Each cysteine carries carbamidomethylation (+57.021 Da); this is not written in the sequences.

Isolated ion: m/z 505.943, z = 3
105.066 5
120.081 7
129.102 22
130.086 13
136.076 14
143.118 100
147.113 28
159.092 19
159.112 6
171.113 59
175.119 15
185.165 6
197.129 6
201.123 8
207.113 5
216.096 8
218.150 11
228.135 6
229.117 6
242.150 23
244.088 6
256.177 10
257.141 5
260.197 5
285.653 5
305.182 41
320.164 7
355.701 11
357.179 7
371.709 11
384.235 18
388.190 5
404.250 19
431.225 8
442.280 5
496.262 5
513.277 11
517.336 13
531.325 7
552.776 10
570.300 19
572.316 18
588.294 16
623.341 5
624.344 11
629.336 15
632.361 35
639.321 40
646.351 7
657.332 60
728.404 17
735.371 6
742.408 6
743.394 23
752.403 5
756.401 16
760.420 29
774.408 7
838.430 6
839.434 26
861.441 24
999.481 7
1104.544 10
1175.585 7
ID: RVQEGSVQDLVSAK, probability 0.99
Molecular formula: C63H110N20O23; Calculated mass: 1514.8053 Da; Intensity explained: 51%
Fragment ions:
m/z 147.11: y1
m/z 218.15: y2
m/z 305.18: y3
m/z 404.25: y4
m/z 517.34: y5
m/z 632.36: y6
m/z 760.42: y7
m/z 256.18: b2
m/z 384.24: b3
m/z 513.28: b4
m/z 257.14: b4^2
m/z 570.30: b5
m/z 285.65: b5^2
m/z 657.33: b6
m/z 756.40: b7
m/z 999.48: b9
m/z 129.10: y1-H2O
m/z 130.09: y1-NH3
m/z 201.12: y2-NH3
m/z 742.41: y7-H2O
m/z 743.39: y7-NH3
m/z 371.71: y7-H2O^2
m/z 639.32: b6-H2O
m/z 320.16: b6-H2O^2
m/z 629.34: a6
m/z 728.40: a7
m/z 228.14: VQ internal
m/z 229.12: DL internal
m/z 357.18: VQE internal

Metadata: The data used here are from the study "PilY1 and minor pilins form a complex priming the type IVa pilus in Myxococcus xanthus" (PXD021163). The biological material was derived from Myxococcus xanthus DK 1622. Conditions of this sample: strain: DK1622 derivative. Digestion: trypsin. Instrument used: Q Exactive.